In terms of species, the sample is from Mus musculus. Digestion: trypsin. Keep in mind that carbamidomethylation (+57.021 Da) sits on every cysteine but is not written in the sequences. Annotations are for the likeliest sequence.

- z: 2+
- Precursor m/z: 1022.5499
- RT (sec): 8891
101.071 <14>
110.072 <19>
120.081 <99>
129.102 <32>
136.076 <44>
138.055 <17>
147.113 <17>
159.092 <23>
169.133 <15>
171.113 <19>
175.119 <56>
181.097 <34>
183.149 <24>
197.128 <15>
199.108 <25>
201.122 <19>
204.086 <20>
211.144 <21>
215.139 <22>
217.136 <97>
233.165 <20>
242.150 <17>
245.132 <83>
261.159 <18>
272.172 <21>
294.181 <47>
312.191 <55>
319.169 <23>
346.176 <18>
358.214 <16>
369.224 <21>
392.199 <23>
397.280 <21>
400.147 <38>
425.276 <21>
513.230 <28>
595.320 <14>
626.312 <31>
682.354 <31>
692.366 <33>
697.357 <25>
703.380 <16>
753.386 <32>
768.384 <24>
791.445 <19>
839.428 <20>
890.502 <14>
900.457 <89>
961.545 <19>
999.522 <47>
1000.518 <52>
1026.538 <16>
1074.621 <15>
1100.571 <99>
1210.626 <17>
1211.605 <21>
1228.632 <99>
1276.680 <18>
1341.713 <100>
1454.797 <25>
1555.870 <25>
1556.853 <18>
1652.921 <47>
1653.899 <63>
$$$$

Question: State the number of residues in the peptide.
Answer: A total of 18 residues.

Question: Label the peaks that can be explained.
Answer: [(175.119, "y1"), (319.169, "y3"), (595.320, "y5"), (682.354, "y6"), (753.386, "y7"), (900.457, "y8"), (999.522, "y9"), (1100.571, "y10"), (1228.632, "y11"), (1341.713, "y12"), (1454.797, "y13"), (245.132, "b2"), (392.199, "b3"), (703.380, "b6"), (1210.626, "y11-H2O"), (1211.605, "y11-NH3"), (217.136, "a2"), (171.113, "int. LG"), (181.097, "int. PT-H2O"), (197.128, "int. TL-H2O"), (199.108, "int. PT"), (201.122, "int. TV"), (215.139, "int. TL"), (233.165, "int. LF-CO"), (242.150, "int. LQ"), (261.159, "int. LF"), (294.181, "int. PTL-H2O"), (312.191, "int. PTL"), (346.176, "int. FPT"), (358.214, "int. LFP"), (425.276, "int. PTLL"), (101.071, "imm(Q)"), (120.081, "imm(F)"), (136.076, "imm(Y)"), (1000.518, "y9 isotope")]

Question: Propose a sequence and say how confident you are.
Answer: MLFPTLLQTVFASYLGSR (high)

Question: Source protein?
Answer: Transmembrane protein 126A (Tmem126a, Q9D8Y1), residues 160 to 177.

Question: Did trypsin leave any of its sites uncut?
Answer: It has none.

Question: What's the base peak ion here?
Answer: The ion y12 gives the peak at m/z 1341.713; it corresponds to the last 12 residues (LQTVFASYLGSR), charge 1+.

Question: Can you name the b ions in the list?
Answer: b2, b3 and b6.